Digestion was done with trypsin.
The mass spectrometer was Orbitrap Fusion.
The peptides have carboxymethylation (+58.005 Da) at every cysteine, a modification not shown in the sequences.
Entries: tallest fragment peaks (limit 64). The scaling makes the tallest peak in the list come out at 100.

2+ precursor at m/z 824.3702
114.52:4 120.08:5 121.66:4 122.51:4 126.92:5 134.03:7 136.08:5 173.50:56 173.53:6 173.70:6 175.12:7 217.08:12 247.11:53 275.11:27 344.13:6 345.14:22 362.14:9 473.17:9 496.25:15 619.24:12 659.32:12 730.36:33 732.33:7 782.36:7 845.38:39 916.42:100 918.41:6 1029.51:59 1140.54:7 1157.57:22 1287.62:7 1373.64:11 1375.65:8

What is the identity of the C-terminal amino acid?
Residue: arginine (R).

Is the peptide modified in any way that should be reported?
No modifications to list.

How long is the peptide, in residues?
The peptide is 14 residues long.

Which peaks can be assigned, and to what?
175.12 y1, 496.25 y4, 659.32 y5, 730.36 y6, 845.38 y7, 916.42 y8, 1029.51 y9, 1157.57 y10, 1373.64 y12, 275.11 b2, 362.14 b3, 619.24 b5, 732.33 b6, 1140.54 y10-NH3, 344.13 b3-H2O, 473.17 b4-H2O, 134.03 a1, 247.11 a2, 217.08 SE internal, 345.14 SEQ internal, 120.08 immonium F, 136.08 immonium Y

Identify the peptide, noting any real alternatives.
CLSEQIADAYSSFR
Estimated probability: 99%

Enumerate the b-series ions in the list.
b2, b3, b5 and b6.

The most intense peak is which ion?
For m/z 916.42, the assignment is y8: the last 8 residues (ADAYSSFR), charge 1+.